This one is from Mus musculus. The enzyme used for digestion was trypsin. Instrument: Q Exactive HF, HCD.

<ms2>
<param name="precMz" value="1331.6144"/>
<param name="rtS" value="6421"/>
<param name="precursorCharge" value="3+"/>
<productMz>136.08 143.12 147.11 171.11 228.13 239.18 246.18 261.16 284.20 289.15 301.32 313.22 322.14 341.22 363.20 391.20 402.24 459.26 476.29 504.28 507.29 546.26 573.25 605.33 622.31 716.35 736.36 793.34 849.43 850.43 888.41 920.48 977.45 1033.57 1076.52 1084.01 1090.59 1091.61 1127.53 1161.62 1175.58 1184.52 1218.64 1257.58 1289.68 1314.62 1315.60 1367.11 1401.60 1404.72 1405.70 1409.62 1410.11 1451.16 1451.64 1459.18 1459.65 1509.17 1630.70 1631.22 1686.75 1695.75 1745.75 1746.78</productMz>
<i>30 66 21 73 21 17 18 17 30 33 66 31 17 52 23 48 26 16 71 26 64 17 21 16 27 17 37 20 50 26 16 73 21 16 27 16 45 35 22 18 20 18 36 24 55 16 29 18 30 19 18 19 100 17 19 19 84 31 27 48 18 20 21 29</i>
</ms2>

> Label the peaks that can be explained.
y8 920.48, b2 171.11, a5 476.29, a2 143.12, y4 507.29, y13 1289.68, b4 341.22, y7 849.43, y10 1090.59, y6 736.36, y12 1218.64, a4 313.22, b3 284.20, imm Y 136.08, b10 1076.52, y5 622.31, b5 504.28, b9 977.45, y1 147.11, int(QV) 228.13, b11 1175.58, y14 1404.72, y27²⁺ 1409.62, y28²⁺ 1459.18, y2 246.18, y11 1161.62, int(GYT) 322.14, b7-H2O 716.35, b6 605.33, y9 1033.57

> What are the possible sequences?
GILGYTEDQVVSCDFNSNSHSSTFDAGAGIALNDNFVK [very high]

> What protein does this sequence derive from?
Glyceraldehyde-3-phosphate dehydrogenase (Gapdh, P16858), residues 270 to 307 (not unique: other genes encoding it, 3).

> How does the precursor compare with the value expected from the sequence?
With a calculated m/z of 1331.6130, the error comes to +1.1 ppm.